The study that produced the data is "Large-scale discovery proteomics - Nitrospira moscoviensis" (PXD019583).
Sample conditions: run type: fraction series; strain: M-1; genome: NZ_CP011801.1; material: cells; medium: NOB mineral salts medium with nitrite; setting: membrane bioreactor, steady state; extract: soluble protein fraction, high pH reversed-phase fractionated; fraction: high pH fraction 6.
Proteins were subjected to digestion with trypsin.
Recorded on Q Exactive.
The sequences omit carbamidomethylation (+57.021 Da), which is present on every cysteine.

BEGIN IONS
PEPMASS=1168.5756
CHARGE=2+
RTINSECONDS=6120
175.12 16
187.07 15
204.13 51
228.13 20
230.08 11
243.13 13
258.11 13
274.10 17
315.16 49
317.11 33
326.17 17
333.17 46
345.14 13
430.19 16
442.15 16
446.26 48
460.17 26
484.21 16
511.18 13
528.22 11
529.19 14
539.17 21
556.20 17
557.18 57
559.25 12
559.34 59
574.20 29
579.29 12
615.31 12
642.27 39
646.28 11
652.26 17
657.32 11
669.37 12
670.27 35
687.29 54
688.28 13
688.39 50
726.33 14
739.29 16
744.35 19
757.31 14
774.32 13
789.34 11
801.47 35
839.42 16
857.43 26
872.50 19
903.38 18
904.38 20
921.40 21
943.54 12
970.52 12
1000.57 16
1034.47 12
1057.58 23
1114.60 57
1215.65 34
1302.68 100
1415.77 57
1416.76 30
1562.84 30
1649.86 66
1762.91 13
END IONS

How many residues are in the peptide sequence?
Peptide length = 24 residues.

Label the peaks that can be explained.
187.07 → internal GE
204.13 → y2
228.13 → internal NI
230.08 → internal DN
243.13 → internal LE
258.11 → b3
274.10 → internal GES
315.16 → y3-H2O
317.11 → internal SDN
333.17 → y3
345.14 → b4
430.19 → internal SDNI
442.15 → b5-H2O
446.26 → y4
460.17 → b5
556.20 → b6-H2O
557.18 → b6-NH3
559.34 → y5
574.20 → b6
670.27 → b7-NH3
687.29 → b7
688.39 → y6
757.31 → b8-NH3
774.32 → b8
801.47 → y7
872.50 → y8
903.38 → b9-H2O
904.38 → b9-H2O+i
921.40 → b9
943.54 → y9
1000.57 → y10
1034.47 → b10
1057.58 → y11
1114.60 → y12
1215.65 → y13
1302.68 → y14
1415.77 → y15
1562.84 → y16
1649.86 → y17

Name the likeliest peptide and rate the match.
AGESDNISFISTGGGAALELLEGK [99%]

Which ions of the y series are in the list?
y2, y3, y4, y5, y6, y7, y8, y9, y10, y11, y12, y13, y14, y15, y16 and y17.